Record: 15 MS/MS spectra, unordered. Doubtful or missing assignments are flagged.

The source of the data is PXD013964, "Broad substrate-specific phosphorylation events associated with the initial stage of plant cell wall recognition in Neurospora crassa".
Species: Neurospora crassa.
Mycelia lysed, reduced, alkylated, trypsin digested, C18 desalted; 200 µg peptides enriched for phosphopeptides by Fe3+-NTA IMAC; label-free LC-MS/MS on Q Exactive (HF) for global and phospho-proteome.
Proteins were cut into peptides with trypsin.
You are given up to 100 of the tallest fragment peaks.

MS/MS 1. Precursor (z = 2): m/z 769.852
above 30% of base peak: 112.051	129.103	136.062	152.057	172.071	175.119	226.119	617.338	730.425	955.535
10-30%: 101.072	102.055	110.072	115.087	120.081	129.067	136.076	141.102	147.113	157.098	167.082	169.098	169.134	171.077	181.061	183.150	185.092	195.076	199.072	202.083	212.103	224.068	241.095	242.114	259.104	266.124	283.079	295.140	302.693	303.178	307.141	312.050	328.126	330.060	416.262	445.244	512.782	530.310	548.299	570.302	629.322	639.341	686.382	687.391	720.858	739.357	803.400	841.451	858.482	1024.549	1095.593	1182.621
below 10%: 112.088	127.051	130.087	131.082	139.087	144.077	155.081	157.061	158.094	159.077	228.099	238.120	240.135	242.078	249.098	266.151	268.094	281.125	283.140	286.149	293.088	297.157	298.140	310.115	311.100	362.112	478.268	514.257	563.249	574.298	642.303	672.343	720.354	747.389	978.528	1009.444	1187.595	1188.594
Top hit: NGSSAS(+79.97)PQLSNLQR
Reliability: almost certain, 99%
Elemental formula: C58H100N21O26P
Protein's organism: Neurospora crassa
Measured neutral mass: 1537.689 Da
Annotated peaks: imm(Q) 101.072 | imm(R-NH3) 112.088 | a2 144.077 | y1-NH3 158.094 | b2 172.071 | y1 175.119 | b3-H2O 241.095 | b3-NH3 242.078 | b3 259.104 | y2-NH3 286.149 | y2 303.178 | b4-H2O 328.126 | y3 416.262 | y8^2 478.268 | y9-H3PO4^2 512.782 | y4 530.310 | y10-H3PO4^2 548.299 | y5 617.338 | precursor-H3PO4^2 720.858 | y6 730.425 | y7-NH3 841.451 | y7 858.482 | y8 955.535 | y9-H3PO4 1024.549 | y10-H3PO4 1095.593 | y11-H3PO4 1182.621

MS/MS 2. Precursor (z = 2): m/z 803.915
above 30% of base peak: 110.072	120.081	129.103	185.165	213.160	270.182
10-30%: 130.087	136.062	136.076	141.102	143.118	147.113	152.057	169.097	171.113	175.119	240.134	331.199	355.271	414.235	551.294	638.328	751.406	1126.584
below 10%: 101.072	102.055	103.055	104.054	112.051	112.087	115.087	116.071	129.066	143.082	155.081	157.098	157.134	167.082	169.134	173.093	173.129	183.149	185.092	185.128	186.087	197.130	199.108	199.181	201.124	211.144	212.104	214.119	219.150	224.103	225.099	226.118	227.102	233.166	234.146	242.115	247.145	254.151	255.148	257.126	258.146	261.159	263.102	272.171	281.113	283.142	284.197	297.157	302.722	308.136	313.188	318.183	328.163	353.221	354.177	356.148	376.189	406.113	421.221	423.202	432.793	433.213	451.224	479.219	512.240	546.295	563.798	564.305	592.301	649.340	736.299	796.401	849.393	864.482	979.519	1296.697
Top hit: VLGLFDLISHT(+79.97)PSK
Reliability: almost certain, 98%
Elemental formula: C71H116N17O23P
Protein's organism: Neurospora crassa
Measured neutral mass: 1605.815 Da
Annotated peaks: imm(H) 110.072 | imm(F) 120.081 | y1-H2O 129.103 | y1-NH3 130.087 | internal LG-CO 143.118 | y1 147.113 | internal PS-CO 157.098 | internal PS-H2O 167.082 | internal LG 171.113 | internal IS-CO 173.129 | internal PS 185.092 | a2 185.165 | internal IS 201.124 | b2 213.160 | internal SH 225.099 | internal LF-CO 233.166 | y2 234.146 | internal LF 261.159 | internal FD 263.102 | b3 270.182 | internal LGL 284.197 | y3-H2O 313.188 | internal GLF 318.183 | y3 331.199 | internal LFD 376.189 | internal SHT(+79.97) 406.113 | y4-H3PO4 414.235 | internal GLFD 433.213 | y5-H3PO4 551.294 | y10-H3PO4^2 563.798 | y10-H3PO4^2 13C 564.305 | y6-H3PO4 638.328 | y6 736.299 | y7-H3PO4 751.406 | y7 849.393 | y9-H3PO4 979.519 | y10-H3PO4 1126.584 | y12-H3PO4 1296.697

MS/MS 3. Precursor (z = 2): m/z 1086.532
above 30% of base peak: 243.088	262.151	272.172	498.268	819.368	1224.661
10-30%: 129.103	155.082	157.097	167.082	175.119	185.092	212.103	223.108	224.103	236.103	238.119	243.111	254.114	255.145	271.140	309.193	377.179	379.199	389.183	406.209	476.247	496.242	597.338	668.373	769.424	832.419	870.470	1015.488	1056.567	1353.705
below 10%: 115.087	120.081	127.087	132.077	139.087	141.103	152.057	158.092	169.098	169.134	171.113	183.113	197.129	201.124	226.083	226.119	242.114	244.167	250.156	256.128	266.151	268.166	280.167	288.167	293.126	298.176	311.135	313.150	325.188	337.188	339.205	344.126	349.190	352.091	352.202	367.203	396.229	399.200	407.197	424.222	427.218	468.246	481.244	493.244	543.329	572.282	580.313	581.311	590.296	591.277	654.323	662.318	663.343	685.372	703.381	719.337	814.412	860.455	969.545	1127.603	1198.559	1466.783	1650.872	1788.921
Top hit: LGPSS(+79.97)PSLEPASVTTAVPEPR
Reliability: more likely than not, 75%
Next best: LGPS(+79.97)SPSLEPASVTTAVPEPR [less likely, 20%]
Positional isomers that this scan does not fully resolve.
Protein's organism: Neurospora crassa
Measured neutral mass: 2171.049 Da
Annotated peaks, taking the likeliest candidate: internal GP-CO 127.087 | internal PA-CO 141.103 | internal GP 155.082 | internal PS-CO 157.097 | y1-NH3 158.092 | internal PS-H2O 167.082 | internal PA 169.098 | internal VP-CO 169.134 | b2 171.113 | y1 175.119 | internal SL-H2O 183.113 | internal PS 185.092 | internal VP 197.129 | internal SL 201.124 | internal GPS-H2O 224.103 | internal PAS-H2O 238.119 | internal GPS 242.114 | b3-H2O 250.156 | y2-NH3 255.145 | internal PAS 256.128 | b3 268.166 | y2 272.172 | internal PSL-H2O 280.167 | internal PSL 298.176 | b4-H2O 337.188 | internal PSS(+79.97) 352.091 | b5-H3PO4 424.222 | internal PSLE 427.218 | y4-NH3 481.244 | y4 498.268 | y5-NH3 580.313 | y5 597.338 | y6 668.373 | y7 769.424 | b8 819.368 | y17-H3PO4^2 860.455 | y8 870.470 | y9 969.545 | y10 1056.567 | y11 1127.603 | y12 1224.661 | y13 1353.705 | y14 1466.783 | y16 1650.872

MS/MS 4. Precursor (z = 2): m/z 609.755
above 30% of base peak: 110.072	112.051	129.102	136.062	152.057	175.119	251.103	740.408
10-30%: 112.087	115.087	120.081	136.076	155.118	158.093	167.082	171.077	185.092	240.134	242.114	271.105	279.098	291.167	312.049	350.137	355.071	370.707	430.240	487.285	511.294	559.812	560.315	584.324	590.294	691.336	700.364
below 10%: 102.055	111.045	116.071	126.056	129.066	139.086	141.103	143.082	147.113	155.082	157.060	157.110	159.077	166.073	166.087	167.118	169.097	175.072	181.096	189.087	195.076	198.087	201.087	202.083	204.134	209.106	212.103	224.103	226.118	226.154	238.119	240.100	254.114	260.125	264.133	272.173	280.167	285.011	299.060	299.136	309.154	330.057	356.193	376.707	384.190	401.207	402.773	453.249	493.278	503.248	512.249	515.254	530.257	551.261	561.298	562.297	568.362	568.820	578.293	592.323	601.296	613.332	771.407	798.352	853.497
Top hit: DYAAS(+79.97)GSPVSGK
Reliability: more likely than not, 75%
Next best: DYAASGS(+79.97)PVSGK [less likely, 20%]
Positional isomers that this scan does not fully resolve.
Protein's organism: Neurospora crassa
Measured neutral mass: 1217.495 Da
Annotated peaks, taking the likeliest candidate: y1-H2O 129.102 | imm(Y) 136.076 | y1 147.113 | y2 204.134 | a2 251.103 | b2 279.098 | y3 291.167 | b3 350.137 | y5 487.285 | y11-H3PO4^2 503.248 | y7-H2O 613.332 | y8-H3PO4 700.364 | y9-H3PO4 771.407 | y8 798.352

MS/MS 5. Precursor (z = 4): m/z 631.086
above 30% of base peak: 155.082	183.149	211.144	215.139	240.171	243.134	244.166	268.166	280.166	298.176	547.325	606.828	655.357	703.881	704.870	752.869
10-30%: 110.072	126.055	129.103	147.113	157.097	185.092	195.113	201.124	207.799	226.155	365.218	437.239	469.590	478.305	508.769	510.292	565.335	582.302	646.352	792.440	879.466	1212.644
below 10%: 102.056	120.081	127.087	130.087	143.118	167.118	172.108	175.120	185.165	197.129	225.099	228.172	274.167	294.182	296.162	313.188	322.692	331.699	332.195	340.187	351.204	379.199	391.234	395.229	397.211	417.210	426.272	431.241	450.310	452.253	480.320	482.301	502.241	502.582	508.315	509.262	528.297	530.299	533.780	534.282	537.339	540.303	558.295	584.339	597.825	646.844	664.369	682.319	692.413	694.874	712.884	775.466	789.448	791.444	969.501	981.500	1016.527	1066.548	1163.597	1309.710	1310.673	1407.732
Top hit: LEPGIPISPLPPPVHSHASALS(+79.97)PK
Reliability: highly likely, 95%
Elemental formula: C113H182N29O34P
Protein's organism: Neurospora crassa
Measured neutral mass: 2520.315 Da
Annotated peaks: imm(E) 102.056 | imm(H) 110.072 | y1-H2O 129.103 | y1-NH3 130.087 | y1 147.113 | y3-H3PO4^2 157.097 | a2 215.139 | y2-H2O 226.155 | b2 243.134 | y2 244.166 | internal PGI 268.166 | internal PIS-H2O 280.166 | internal PPV 294.182 | internal PIS 298.176 | y3-H3PO4 313.188 | b3 340.187 | internal PGIP 365.218 | b4-H2O 379.199 | internal PPPV 391.234 | internal PISP 395.229 | b4 397.211 | y4-H3PO4 426.272 | internal PPVH 431.241 | internal PGIPI 478.305 | a5 482.301 | internal PISPL 508.315 | y10-H3PO4^2 508.769 | b5 510.292 | internal PPPVH 528.297 | internal PGIPIS 565.335 | y6-H3PO4 584.339 | y12-H3PO4^2 606.828 | y13-H3PO4^2 655.357 | y6 682.319 | y14-H3PO4^2 703.881 | y14^2 752.869 | b8-H2O 789.448 | y8-H3PO4 792.440 | y9-H3PO4 879.466 | y10-H3PO4 1016.527 | y12-H3PO4 1212.644 | y13-H3PO4 1309.710

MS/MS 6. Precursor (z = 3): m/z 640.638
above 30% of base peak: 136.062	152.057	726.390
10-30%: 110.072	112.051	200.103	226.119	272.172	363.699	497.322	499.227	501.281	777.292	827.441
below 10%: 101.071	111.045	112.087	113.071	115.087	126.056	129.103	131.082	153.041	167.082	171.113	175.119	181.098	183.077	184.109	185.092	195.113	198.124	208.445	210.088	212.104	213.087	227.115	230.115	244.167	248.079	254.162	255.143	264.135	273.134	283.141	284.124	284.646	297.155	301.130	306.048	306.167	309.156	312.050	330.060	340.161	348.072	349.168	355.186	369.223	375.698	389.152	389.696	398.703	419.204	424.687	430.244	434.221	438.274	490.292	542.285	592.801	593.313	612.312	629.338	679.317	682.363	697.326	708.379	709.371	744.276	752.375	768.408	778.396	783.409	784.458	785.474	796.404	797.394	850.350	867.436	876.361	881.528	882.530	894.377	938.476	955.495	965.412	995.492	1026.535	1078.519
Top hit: SREGS(+79.97)PTVAQTPQAGTPR
Reliability: highly likely, 95%
Elemental formula: C75H127N26O31P
Protein's organism: Neurospora crassa
Measured neutral mass: 1918.892 Da
Annotated peaks: imm(Q) 101.071 | imm(R-NH3) 112.087 | y1 175.119 | internal AGT-H2O 212.104 | b2-NH3 227.115 | internal AGT 230.115 | y2-H2O 254.162 | y2-NH3 255.143 | y2 272.172 | internal PQA 297.155 | y6-H2O^2 306.167 | b7-H3PO4^2 349.168 | y7-NH3^2 355.186 | y7^2 363.699 | b7-H2O^2 389.152 | b8-H3PO4^2 398.703 | y4 430.244 | b9-H3PO4^2 434.221 | b5-H3PO4 499.227 | y5 501.281 | y6-NH3 612.312 | y6 629.338 | b7-H3PO4 697.326 | y7-H2O 708.379 | y7-NH3 709.371 | y7 726.390 | b7-H2O 777.292 | b8-H3PO4 796.404 | y8 827.441 | b9-H3PO4 867.436 | b8-H2O 876.361 | b8 894.377 | y9-NH3 938.476 | y9 955.495 | b9 965.412 | b10-H3PO4 995.492 | y10 1026.535

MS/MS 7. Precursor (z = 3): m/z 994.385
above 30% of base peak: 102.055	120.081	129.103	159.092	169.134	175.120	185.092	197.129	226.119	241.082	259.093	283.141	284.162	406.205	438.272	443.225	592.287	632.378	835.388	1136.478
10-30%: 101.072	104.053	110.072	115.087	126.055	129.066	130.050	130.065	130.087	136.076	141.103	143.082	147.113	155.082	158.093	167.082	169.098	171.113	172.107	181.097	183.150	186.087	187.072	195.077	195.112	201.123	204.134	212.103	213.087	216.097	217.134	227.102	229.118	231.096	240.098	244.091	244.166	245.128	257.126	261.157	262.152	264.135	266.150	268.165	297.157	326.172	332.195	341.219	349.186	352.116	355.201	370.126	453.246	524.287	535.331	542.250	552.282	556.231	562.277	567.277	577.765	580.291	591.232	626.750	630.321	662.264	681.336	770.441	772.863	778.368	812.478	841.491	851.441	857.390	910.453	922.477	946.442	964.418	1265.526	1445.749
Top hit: TT(+79.97)VLSDEEMGGEEEEEGDEGWWGSSR
Reliability: about even, 45%
Next best: TTVLS(+79.97)DEEMGGEEEEEGDEGWWGSSR [less likely, 30%]; T(+79.97)TVLSDEEMGGEEEEEGDEGWWGSSR [less likely, 25%]
Positional isomers that this scan does not fully resolve.
Protein's organism: Neurospora crassa
Measured neutral mass: 2980.133 Da
Annotated peaks, taking the likeliest candidate: imm(E) 102.055 | imm(M) 104.053 | y1-NH3 158.093 | imm(W) 159.092 | y1 175.120 | b2-H3PO4 185.092 | y2-NH3 245.128 | y2 262.152 | b3-H3PO4 284.162 | y3 349.186 | y4 406.205 | y5 592.287 | y6 778.368 | y7 835.388 | b8-H3PO4 857.390 | y10 1136.478 | y11 1265.526

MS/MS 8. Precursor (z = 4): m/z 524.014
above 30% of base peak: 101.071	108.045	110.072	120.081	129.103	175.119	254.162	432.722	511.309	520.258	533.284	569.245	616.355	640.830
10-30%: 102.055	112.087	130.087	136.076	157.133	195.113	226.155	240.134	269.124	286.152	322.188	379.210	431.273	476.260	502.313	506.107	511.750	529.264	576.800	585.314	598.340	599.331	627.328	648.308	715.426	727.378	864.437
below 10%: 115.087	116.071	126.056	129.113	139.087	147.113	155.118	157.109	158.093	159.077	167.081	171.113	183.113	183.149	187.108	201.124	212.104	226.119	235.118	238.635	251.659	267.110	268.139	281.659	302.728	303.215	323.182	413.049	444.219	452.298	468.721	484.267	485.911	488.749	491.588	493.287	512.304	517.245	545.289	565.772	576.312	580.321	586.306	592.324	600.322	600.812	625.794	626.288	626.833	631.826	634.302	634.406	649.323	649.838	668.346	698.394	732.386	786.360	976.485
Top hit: ERPKS(+79.97)PTQLAEKDGPGFR
Reliability: about even, 50%
Next best: ERPKSPT(+79.97)QLAEKDGPGFR [less likely, 35%]
Positional isomers that this scan does not fully resolve.
Protein's organism: Neurospora crassa
Measured neutral mass: 2092.027 Da
Annotated peaks, taking the likeliest candidate: imm(Q) 101.071 | a1 102.055 | imm(R-NH3) 112.087 | imm(F) 120.081 | imm(R) 129.113 | y1-H2O 157.109 | y1-NH3 158.093 | y1 175.119 | internal GPG 212.104 | y4^2 238.635 | b2-H2O 268.139 | b2-NH3 269.124 | b2 286.152 | y2 322.188 | y3 379.210 | y8-H2O^2 444.219 | y4 476.260 | y9^2 488.749 | b4-H2O 493.287 | y5 533.284 | y10^2 545.289 | b5-H3PO4 580.321 | y11-NH3^2 600.812 | y6 648.308 | y9 976.485
Likely co-fragmented peptide: RPS(+79.97)GGRFPSDLQVNAQKR (4+), giving b2 254.162 | y2 303.215 | y3 431.273 | y4 502.313 | y5 616.355 | y6 715.426

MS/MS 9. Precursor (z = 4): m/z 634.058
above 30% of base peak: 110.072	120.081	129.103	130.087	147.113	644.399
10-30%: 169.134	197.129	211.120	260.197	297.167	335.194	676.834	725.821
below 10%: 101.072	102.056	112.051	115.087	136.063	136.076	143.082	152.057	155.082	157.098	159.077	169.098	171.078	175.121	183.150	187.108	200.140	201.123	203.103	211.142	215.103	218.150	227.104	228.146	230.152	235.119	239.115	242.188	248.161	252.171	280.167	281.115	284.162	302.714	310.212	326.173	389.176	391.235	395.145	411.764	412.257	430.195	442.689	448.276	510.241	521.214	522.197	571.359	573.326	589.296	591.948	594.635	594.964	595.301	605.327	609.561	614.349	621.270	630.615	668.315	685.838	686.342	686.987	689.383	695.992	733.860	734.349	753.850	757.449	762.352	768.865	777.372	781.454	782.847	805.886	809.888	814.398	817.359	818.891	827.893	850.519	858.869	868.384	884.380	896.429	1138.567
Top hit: ARS(+79.97)PERLESTGADNSTHPVISTK
Reliability: almost certain, 99%
Elemental formula: C101H170N33O41P
Protein's organism: Neurospora crassa
Measured neutral mass: 2532.203 Da
Annotated peaks: imm(E) 102.056 | imm(H) 110.072 | y1-H2O 129.103 | y1-NH3 130.087 | y1 147.113 | internal TG 159.077 | internal PV-CO 169.134 | internal PV 197.129 | internal IS 201.123 | b2-NH3 211.120 | internal PE 227.104 | b2 228.146 | y2-H2O 230.152 | internal HP 235.119 | internal TH 239.115 | y2 248.161 | b3-H3PO4 297.167 | internal PVI 310.212 | y3 335.194 | b6^2 389.176 | y7^2 391.235 | b3 395.145 | y4 448.276 | b8^2 510.241 | precursor-H3PO4^4 609.561 | b17^3 630.615 | y6 644.399 | b12^2 668.315 | b13-H3PO4^2 676.834 | b19^3 695.992 | b13^2 725.821 | b14-H3PO4^2 733.860 | b15-H3PO4^2 777.372 | y7 781.454 | b14^2 782.847 | b15-H2O^2 817.359 | b16-H3PO4^2 827.893 | b16-NH3^2 868.384 | b17-H3PO4^2 896.429

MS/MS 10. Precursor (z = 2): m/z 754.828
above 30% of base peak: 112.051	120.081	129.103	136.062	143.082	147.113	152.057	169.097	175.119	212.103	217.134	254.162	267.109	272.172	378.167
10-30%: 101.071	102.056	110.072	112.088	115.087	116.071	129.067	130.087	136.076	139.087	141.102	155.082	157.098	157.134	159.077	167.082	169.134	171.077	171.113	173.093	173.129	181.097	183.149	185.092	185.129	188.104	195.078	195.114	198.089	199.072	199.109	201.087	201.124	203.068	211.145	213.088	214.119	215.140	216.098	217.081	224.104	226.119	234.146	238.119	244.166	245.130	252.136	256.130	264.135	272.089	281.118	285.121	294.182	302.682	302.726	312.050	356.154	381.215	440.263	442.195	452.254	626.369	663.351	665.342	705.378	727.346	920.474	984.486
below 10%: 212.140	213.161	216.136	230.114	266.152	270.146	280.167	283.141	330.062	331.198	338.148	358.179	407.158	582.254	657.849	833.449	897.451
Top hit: NTS(+79.97)AASGIM(+15.99)QAFSK
Reliability: highly likely, 95%
Elemental formula: C59H98N17O25PS
Protein's organism: Neurospora crassa
Measured neutral mass: 1507.641 Da
Annotated peaks: imm(Q) 101.071 | imm(F) 120.081 | y1-H2O 129.103 | y1-NH3 130.087 | y1 147.113 | a2 188.104 | b2-H2O 198.089 | b2-NH3 199.072 | b2 216.098 | y2-H2O 216.136 | y2 234.146 | b3-H3PO4 285.121 | b4-H3PO4 356.154 | y3 381.215 | y4 452.254 | y6-CH4SO 663.351 | y6 727.346 | y8-CH4SO 833.449 | y8 897.451 | y9 984.486

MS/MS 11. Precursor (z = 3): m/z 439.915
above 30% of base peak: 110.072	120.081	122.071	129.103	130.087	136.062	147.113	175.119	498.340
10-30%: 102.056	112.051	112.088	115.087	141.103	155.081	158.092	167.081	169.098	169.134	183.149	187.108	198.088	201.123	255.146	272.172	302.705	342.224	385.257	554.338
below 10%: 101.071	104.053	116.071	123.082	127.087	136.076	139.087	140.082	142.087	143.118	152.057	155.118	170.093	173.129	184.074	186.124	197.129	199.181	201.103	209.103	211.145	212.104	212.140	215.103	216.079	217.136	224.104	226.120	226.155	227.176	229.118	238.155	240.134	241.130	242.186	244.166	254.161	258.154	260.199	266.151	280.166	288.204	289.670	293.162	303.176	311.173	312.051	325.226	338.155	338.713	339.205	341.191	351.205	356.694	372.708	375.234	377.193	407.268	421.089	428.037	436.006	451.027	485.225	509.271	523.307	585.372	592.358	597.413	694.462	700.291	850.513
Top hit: QSIKS(+79.97)PVLLPR
Reliability: about even, 55%
Next best: QS(+79.97)IKSPVLLPR [about even, 45%]
Positional isomers that this scan does not fully resolve.
Protein's organism: Neurospora crassa
Measured neutral mass: 1316.723 Da
Annotated peaks, taking the likeliest candidate: a1 101.071 | imm(R-NH3) 112.088 | y1-NH3 158.092 | y1 175.119 | b2-H2O 198.088 | y2-H2O 254.161 | y2-NH3 255.146 | y2 272.172 | b3-H2O 311.173 | y3 385.257 | y4 498.340 | y5 597.413 | y6 694.462

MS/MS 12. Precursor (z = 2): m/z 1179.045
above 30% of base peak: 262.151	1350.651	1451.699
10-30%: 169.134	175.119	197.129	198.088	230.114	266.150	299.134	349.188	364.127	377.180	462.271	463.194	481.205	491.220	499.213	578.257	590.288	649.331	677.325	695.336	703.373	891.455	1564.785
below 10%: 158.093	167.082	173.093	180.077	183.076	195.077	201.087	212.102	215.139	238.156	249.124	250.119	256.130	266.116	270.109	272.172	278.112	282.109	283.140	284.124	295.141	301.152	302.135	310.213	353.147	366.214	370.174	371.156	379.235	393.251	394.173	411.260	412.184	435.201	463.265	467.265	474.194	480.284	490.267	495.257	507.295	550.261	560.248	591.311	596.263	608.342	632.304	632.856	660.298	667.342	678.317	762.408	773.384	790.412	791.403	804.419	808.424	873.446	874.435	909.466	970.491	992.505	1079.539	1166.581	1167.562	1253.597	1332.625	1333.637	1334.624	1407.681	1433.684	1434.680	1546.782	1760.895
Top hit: EATQS(+79.97)PVLTPSSSTSTLVNDSR
Reliability: almost certain, 99%
Elemental formula: C93H158N27O42P
Protein's organism: Neurospora crassa
Measured neutral mass: 2356.075 Da
Annotated peaks: y1-NH3 158.093 | internal PV-CO 169.134 | a2 173.093 | y1 175.119 | b2-H2O 183.076 | internal PV 197.129 | b2 201.087 | internal TQ-H2O 212.102 | internal LT 215.139 | internal TQ 230.114 | y2 262.151 | internal ATQ-H2O 283.140 | b3-H2O 284.124 | internal ATQ 301.152 | b3 302.135 | internal PVL 310.213 | internal S(+79.97)PV 364.127 | y3 377.180 | internal PVLT 411.260 | b4-H2O 412.184 | y4-NH3 474.194 | y4 491.220 | b5-H3PO4 499.213 | y5 590.288 | b6-H3PO4 596.263 | b7-H3PO4 695.336 | y6 703.373 | y7 804.419 | b8-H3PO4 808.424 | y8-H2O 873.446 | y8-NH3 874.435 | y8 891.455 | b9-H3PO4 909.466 | y9 992.505 | y10 1079.539 | y12 1253.597 | y13-NH3 1333.637 | y13 1350.651 | y14-H2O 1433.684 | y14-NH3 1434.680 | y14 1451.699 | y15-H2O 1546.782 | y15 1564.785 | y17 1760.895

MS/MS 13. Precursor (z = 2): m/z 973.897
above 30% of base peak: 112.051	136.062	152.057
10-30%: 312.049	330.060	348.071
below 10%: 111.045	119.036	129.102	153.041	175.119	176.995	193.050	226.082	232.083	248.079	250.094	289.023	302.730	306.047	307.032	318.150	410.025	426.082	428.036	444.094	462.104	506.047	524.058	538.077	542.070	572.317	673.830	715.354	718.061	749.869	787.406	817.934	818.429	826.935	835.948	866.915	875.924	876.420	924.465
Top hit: FS(+79.97)STPQS(+79.97)QHSQPASAAR
Reliability: less likely, 35%
Next best: FSST(+79.97)PQS(+79.97)QHSQPASAAR [less likely, 30%]; FSS(+79.97)TPQS(+79.97)QHSQPASAAR [less likely, 20%]
Positional isomers that this scan does not fully resolve.
Protein's organism: Neurospora crassa
Measured neutral mass: 1945.779 Da
Annotated peaks, taking the likeliest candidate: y1 175.119 | y6 572.317 | y13-H3PO4^2 673.830 | y8 787.406 | y9 924.465

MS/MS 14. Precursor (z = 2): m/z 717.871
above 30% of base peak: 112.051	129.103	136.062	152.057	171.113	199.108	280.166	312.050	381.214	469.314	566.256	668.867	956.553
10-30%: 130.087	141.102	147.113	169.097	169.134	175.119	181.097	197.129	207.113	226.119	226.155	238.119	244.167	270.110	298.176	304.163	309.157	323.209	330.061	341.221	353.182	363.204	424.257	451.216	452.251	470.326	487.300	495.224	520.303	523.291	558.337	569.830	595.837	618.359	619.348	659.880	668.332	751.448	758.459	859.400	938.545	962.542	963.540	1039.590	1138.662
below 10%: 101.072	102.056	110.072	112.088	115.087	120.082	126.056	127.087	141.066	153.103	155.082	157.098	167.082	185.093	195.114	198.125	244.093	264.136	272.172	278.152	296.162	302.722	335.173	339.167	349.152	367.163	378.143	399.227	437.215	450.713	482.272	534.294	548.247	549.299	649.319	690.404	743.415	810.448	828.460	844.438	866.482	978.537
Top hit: TPVT(+79.97)PTSIAPSRK
Reliability: almost certain, 98%
Elemental formula: C59H104N17O22P
Protein's organism: Neurospora crassa
Measured neutral mass: 1433.727 Da
Annotated peaks: imm(R-NH3) 112.088 | y1-H2O 129.103 | y1-NH3 130.087 | y1 147.113 | a2 171.113 | b2-H2O 181.097 | b2 199.108 | b3-H2O 280.166 | b3 298.176 | internal PVT(+79.97) 378.143 | b4-H3PO4 381.214 | internal PTSI 399.227 | y4 487.300 | y10-H3PO4^2 520.303 | y5 558.337 | y11-H3PO4^2 569.830 | b12-H3PO4^2 595.837 | y12-H3PO4^2 618.359 | y7 758.459 | b8-H2O 859.400 | y9-H2O 938.545 | y9 956.553 | y10-H3PO4 1039.590 | y11-H3PO4 1138.662

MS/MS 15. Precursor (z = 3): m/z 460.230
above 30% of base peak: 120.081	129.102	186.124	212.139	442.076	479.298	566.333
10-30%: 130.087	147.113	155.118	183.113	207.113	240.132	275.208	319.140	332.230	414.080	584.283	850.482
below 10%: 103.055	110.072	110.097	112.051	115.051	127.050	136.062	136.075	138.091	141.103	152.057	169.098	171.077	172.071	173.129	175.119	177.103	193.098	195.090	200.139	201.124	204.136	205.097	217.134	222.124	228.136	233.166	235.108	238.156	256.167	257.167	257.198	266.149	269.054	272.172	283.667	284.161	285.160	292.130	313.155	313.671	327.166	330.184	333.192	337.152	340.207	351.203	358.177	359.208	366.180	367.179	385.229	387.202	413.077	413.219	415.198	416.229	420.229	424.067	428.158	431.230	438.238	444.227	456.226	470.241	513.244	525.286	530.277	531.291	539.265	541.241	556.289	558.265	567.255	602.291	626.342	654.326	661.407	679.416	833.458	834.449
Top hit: TS(+79.97)LFGNLSFGKK
Reliability: more likely than not, 75%
Next best: T(+79.97)SLFGNLSFGKK [less likely, 20%]
Positional isomers that this scan does not fully resolve.
Protein's organism: Neurospora crassa
Measured neutral mass: 1377.668 Da
Annotated peaks, taking the likeliest candidate: imm(F) 120.081 | y1-H2O 129.102 | y1-NH3 130.087 | y1 147.113 | b2-H3PO4 171.077 | y2-H2O 257.198 | b2 269.054 | y2 275.208 | y5^2 283.667 | b3-H3PO4 284.161 | internal SFG 292.130 | internal FGN 319.140 | y3 332.230 | internal FGK 333.192 | y6^2 340.207 | internal S(+79.97)LF 428.158 | b4-H3PO4 431.230 | y4 479.298 | y5 566.333 | b6-H3PO4 602.291 | y6-H2O 661.407 | y6 679.416 | y8-NH3 833.458 | y8 850.482